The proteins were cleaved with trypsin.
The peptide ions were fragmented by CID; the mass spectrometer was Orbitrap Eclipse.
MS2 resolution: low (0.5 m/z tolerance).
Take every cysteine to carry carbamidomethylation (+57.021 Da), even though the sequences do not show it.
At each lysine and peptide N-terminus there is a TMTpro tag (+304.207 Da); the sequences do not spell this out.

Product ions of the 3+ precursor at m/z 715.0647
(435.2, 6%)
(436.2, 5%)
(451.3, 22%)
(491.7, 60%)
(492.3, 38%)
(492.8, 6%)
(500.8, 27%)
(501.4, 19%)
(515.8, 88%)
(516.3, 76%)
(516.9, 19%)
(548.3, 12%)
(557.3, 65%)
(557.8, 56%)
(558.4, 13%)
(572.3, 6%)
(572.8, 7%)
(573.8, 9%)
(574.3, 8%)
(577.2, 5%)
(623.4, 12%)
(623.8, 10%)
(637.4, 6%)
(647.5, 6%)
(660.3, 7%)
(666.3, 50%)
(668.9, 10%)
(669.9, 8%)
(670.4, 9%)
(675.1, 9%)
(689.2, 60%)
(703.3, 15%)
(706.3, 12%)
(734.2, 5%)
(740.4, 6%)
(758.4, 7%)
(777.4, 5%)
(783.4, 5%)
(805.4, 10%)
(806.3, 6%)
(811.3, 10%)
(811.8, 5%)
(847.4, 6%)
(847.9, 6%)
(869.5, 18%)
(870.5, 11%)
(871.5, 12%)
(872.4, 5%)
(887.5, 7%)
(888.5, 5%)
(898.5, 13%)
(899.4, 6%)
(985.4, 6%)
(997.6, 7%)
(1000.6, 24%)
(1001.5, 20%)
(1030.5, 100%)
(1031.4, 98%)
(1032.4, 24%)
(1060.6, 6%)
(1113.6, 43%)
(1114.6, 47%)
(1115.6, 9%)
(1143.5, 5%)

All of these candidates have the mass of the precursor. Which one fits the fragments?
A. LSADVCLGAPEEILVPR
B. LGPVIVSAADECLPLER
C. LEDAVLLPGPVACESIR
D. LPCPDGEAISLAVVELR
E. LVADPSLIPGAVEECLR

E, namely LVADPSLIPGAVEECLR.

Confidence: confident
Fragment ions: [(515.8, "y9++"), (548.3, "b8-H2O++"), (557.3, "b8++"), (572.3, "y10++"), (577.2, "y4"), (670.4, "b11++"), (689.2, "y5-NH3"), (703.3, "b4"), (706.3, "y5"), (805.4, "y6 or y15-NH3++"), (869.5, "b6-H2O"), (870.5, "b6-H2O 13C"), (887.5, "b6"), (888.5, "b6 13C"), (1000.6, "b7"), (1030.5, "y9"), (1113.6, "b8"), (1143.5, "y10")]